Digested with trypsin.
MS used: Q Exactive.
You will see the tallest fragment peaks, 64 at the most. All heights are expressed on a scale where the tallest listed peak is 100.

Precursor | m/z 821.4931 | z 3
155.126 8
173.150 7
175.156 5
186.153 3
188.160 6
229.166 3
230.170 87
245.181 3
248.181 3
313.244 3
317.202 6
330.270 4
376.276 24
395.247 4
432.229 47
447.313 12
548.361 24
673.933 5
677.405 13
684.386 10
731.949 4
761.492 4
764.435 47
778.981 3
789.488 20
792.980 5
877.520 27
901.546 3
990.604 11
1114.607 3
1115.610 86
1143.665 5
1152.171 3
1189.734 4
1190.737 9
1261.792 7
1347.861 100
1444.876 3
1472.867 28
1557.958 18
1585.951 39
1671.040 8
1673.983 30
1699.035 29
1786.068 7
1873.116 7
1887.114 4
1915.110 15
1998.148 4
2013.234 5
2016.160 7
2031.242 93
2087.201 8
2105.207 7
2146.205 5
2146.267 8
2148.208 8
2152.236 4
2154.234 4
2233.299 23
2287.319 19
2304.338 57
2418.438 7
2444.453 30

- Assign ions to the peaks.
  376.28 = y1, 447.31 = y2, 548.36 = y3, 677.41 = y4, 764.44 = y5, 877.52 = y6, 990.60 = y7, 1347.86 = y8, 731.95 = y9^2, 1673.98 = y11, 2031.24 = y12, 2146.27 = y13, 317.20 = b1, 432.23 = b2, 789.49 = b3, 395.25 = b3^2, 1115.61 = b6, 1472.87 = b7, 1585.95 = b8, 1699.04 = b9, 1786.07 = b10, 1915.11 = b11, 2016.16 = b12, 2087.20 = b13, 1444.88 = y9-18, 2013.23 = y12-18, 1998.15 = b12-18, 761.49 = a3, 1557.96 = a8, 1671.04 = a9, 1887.11 = a11, 684.39 = int. DK[TMT6plex]PN, 230.17 = intact tag

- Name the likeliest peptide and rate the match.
  [TMT6plex]-SDK[TMT6plex]PNDK[TMT6plex]LISETAK[TMT6plex] 99%

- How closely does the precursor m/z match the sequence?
  The theoretical value, m/z 821.4927, yields a relative error of +0.5 ppm.

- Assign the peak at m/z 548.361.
  The peak at m/z 548.361 is assigned to y3, which represents the last 3 residues (TAK), charge 1+.